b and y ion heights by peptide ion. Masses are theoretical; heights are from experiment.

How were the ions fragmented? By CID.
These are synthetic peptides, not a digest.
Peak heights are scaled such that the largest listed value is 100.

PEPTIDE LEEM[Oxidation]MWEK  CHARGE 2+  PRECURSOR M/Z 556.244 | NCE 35
243.1339	29	b2
276.1554	5	y2
372.1765	5	b3
435.1802	4	y6++
462.2347	12	y3
499.7015	4	y7++
519.2119	5	b4
593.2752	9	y4
650.2524	4	b5
740.3106	15	y5
836.3317	7	b6
869.3532	100	y6
965.3743	12	b7
998.3958	14	y7

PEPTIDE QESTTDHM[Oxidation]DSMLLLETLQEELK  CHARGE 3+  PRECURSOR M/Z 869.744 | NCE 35
258.1085	2	b2
260.1969	3	y2
380.2160	2	y6++
389.2395	7	y3
400.1645	2	b7++
446.1881	3	b4
473.6822	5	b8++
495.2611	9	y8++
518.2820	23	y4
531.1957	1	b9++
547.2358	1	b5
551.8032	4	y9++
574.7117	3	b10++
608.3452	10	y10++
640.2319	8	b11++
646.3406	45	y5
662.2628	5	b6
664.8872	3	y11++
696.7739	13	b12++
730.4075	10	y12++
753.3160	32	b13++
759.4247	33	y6
773.9235	11	y13++
799.3217	9	b7
809.8580	29	b14++
831.4370	14	y14++
860.4724	100	y7
924.9031	13	b16++
946.3571	8	b8
973.4841	12	y16++
981.4452	15	b17++
989.5150	62	y8
1030.9976	6	y17++
1045.4745	20	b18++
1061.3840	5	b9
1081.5214	7	y18++
1102.5990	50	y9
1109.9957	19	b19++
1132.0453	6	y19++
1148.4160	5	b10
1174.5171	20	b20++
1175.5613	15	y20++
1215.6831	16	y10
1231.0591	38	b21++
1240.0825	9	y21++
1279.4565	3	b11
1328.7672	6	y11
1392.5406	2	b12
1505.6246	2	b13

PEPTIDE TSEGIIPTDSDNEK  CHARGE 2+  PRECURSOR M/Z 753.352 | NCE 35
375.1510	1	b4
453.1960	2	y8++
488.2351	10	b5
566.2800	4	y10++
592.2573	2	y5
601.3192	26	b6
659.3121	5	y12++
698.3719	1	b7
707.2842	2	y6
808.3319	1	y7
905.3847	100	y8
1018.4688	34	y9
1131.5529	2	y10
1188.5742	4	y11

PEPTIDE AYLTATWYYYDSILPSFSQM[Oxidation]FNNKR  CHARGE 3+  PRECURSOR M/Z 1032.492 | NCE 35
348.1918	3	b3
449.2395	2	b4
520.2766	4	b5
594.2849	2	y9++
621.3243	3	b6
637.8010	2	y10++
678.3682	3	y5
686.3273	21	y11++
742.8694	7	y12++
799.4114	4	y13++
807.4036	7	b7
825.4036	3	y6
842.9274	7	y14++
900.4409	13	y15++
953.4622	7	y7
970.4669	6	b8
981.9725	31	y16++
1063.5043	44	y17++
1133.5303	3	b9
1145.0359	100	y18++
1187.5626	2	y9
1238.0756	68	y19++
1274.5946	2	y10
1288.5994	67	y20++
1296.5935	2	b10
1324.1179	29	y21++
1371.6473	5	y11
1374.6417	32	y22++
1411.6205	2	b11
1431.1838	7	y23++
1461.1782	4	b24++
1484.7314	2	y12
1498.6525	1	b12
1724.8207	2	b14

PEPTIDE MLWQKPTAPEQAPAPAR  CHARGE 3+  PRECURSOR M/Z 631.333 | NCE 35
245.1318	5	b2
256.1530	8	y5++
291.6715	2	y6++
343.2088	4	y3
355.7008	7	y7++
414.2459	3	y4
431.2112	5	b3
443.2362	5	b7++
468.7485	41	y9++
478.7548	3	b8++
504.2671	4	y10++
511.2987	100	y5
527.2811	5	b9++
554.7909	2	y11++
559.2697	9	b4
582.3358	22	y6
591.8024	6	b10++
603.3173	17	y12++
655.8317	17	b11++
667.3647	18	y13++
687.3647	10	b5
691.3503	86	b12++
710.3944	11	y7
731.3940	20	y14++
739.8766	3	b13++
775.3952	3	b14++
784.4174	2	b6
823.9216	6	b15++
824.4337	61	y15++
839.4370	4	y8
859.4402	2	b16++
880.9758	4	y16++
885.4651	3	b7
936.4897	4	y9
956.5023	30	b8
1182.5975	3	b10
1381.6932	5	b12

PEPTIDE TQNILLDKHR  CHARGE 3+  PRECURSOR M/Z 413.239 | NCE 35
156.5926	2	y2++
175.1190	4	y1
220.6400	5	y3++
230.1135	17	b2
278.1535	2	y4++
312.1779	7	y2
334.6956	4	y5++
344.1565	1	b3
391.2376	16	y6++
440.2728	3	y3
447.7796	9	y7++
457.2405	2	b4
504.8011	100	y8++
532.2984	2	b9++
555.2997	4	y4
568.8304	11	y9++
570.3246	3	b5
668.3839	3	y5
781.4679	3	y6

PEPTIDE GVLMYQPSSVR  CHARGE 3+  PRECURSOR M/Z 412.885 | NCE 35
157.0972	11	b2
175.1190	4	y1
181.1133	2	y3++
270.1812	8	b3
273.1557	17	y5++
337.1850	3	y6++
361.2194	9	y3
401.2217	100	b4
418.7167	3	y7++
448.2514	8	y4
484.2369	18	y8++
540.7789	67	y9++
545.3042	32	y5
564.2850	6	b5
692.3436	9	b6

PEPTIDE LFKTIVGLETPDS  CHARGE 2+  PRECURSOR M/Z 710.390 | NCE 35
221.0768	2	y2
261.1598	3	b2
318.1296	96	y3
351.7311	1	b6++
389.2547	4	b3
419.1772	45	y4
490.3024	6	b4
501.3051	2	b9++
548.2198	25	y5
551.8290	3	b10++
580.3139	4	y11++
600.3553	9	b11++
603.3865	27	b5
653.8481	6	y12++
657.8688	39	b12++
661.3039	9	y6
702.4549	59	b6
718.3254	17	y7
759.4763	12	b7
817.3938	39	y8
872.5604	100	b8
930.4778	5	y9
1001.6030	65	b9
1031.5255	17	y10
1102.6506	86	b10
1159.6205	15	y11
1199.7035	2	b11